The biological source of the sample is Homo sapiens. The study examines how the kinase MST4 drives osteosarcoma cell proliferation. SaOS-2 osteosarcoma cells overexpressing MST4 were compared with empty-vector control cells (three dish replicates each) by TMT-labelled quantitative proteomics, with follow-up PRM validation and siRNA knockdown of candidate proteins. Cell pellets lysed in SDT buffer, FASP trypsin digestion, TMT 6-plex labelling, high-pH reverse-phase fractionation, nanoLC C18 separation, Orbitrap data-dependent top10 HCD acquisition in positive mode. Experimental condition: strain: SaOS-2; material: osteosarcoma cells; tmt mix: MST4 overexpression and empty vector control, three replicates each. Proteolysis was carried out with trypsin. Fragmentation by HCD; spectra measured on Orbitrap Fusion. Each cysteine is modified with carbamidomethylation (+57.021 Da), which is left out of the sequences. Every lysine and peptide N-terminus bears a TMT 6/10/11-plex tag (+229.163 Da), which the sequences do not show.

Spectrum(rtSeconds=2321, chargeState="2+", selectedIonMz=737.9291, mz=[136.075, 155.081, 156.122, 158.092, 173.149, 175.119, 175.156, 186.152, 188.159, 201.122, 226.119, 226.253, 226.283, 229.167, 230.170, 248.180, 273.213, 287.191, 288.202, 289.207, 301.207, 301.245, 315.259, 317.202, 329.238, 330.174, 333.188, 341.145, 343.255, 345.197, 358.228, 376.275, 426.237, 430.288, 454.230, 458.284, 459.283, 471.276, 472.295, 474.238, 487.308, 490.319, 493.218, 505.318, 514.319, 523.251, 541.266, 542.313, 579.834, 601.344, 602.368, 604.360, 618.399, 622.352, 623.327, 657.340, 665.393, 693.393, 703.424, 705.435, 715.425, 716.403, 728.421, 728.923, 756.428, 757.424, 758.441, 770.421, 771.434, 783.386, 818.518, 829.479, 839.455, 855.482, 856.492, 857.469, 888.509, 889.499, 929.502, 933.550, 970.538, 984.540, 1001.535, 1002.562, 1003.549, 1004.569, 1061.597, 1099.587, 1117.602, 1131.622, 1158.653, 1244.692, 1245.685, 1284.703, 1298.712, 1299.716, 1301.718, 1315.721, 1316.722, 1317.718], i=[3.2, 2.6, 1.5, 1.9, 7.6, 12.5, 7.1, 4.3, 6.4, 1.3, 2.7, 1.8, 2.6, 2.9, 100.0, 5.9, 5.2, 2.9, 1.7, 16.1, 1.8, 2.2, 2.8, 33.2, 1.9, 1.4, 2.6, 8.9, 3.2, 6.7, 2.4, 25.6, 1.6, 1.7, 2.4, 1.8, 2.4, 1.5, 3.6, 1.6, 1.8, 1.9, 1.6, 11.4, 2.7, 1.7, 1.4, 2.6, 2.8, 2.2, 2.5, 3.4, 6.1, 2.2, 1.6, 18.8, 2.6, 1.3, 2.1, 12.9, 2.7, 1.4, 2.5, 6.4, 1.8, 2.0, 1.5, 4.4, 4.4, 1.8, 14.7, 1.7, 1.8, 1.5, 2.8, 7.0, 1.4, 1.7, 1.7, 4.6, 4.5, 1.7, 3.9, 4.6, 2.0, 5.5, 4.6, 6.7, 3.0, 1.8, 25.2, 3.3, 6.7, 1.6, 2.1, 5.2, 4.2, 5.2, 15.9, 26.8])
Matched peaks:
- cleaved tag, 230.170
- b1, 317.202
- y1, 376.275
- y9, 1158.653
- b5, 657.340
- a1, 289.207
- y5, 818.518
- y4, 705.435
- y2, 505.318
- internal PGAD, 341.145
- b7, 857.469
- b9, 1099.587
- prec-H2O++, 728.923
- y3, 618.399
- y7, 1004.569
- y6, 933.550
- y8, 1061.597
- b8, 970.538
- b6, 770.421
- y9++, 579.834
- a4, 514.319
- internal PGA, 226.119
- b4, 542.313
- internal PGADL, 454.230
- y2-H2O, 487.308
- b7-H2O, 839.455
- b3, 471.276
Matches: {"SPGADLSLEK": "99%"}
Mods: only the fixed ones; Molecular formula: C59[13C]8H113N13[15N]2O21; Calculated mass: 1473.8445 Da; Error: -0.5 ppm; Intensity explained: 57%; Bonds covered: 9 of 9; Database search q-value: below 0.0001; Organism: Homo sapiens; Precursor neutral mass: 1473.844 Da; Order not shown by the fragments: none